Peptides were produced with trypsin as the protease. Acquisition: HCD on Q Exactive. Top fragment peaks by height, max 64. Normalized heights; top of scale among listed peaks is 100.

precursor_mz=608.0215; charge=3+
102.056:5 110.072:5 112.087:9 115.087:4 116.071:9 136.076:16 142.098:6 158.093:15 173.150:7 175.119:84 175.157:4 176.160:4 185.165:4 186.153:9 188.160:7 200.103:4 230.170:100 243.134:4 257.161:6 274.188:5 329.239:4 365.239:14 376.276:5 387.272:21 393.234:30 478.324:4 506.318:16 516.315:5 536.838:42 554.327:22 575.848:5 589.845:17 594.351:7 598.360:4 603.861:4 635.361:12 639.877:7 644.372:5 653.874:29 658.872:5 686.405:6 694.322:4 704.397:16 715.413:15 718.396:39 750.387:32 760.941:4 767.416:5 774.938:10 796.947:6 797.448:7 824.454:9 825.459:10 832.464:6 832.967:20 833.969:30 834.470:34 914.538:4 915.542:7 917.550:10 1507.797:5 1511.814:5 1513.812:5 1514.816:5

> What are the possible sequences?
[TMT6plex]-YLEDK[TMT6plex]AQELVR (confidence 99%)

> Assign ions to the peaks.
Imm-E	102.056
Imm-R-NH3	112.087
Imm-Y	136.076
y1-NH3	158.093
y1	175.119
internal AQ	200.103
tag ion	230.170
internal LE	243.134
y2-NH3	257.161
y2	274.188
a1	365.239
y3	387.272
b1	393.234
a2	478.324
b2	506.318
y4	516.315
y7^2	536.838
b5^2	554.327
b6^2	589.845
y8^2	594.351
b3	635.361
y5	644.372
b7^2	653.874
y9^2	658.872
internal K[TMT6plex]AQE	686.405
y6	715.413
b8^2	718.396
b4	750.387
b9^2	774.938

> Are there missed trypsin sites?
Total missed: 1 (after K5).

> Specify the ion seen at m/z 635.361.
The ion b3 accounts for m/z 635.361: the first 3 residues (YLE), charge 1+.

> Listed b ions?
b1, b2, b3, b4, b5, b6, b7, b8 and b9.

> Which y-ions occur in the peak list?
y1, y2, y3, y4, y5, y6, y7, y8 and y9.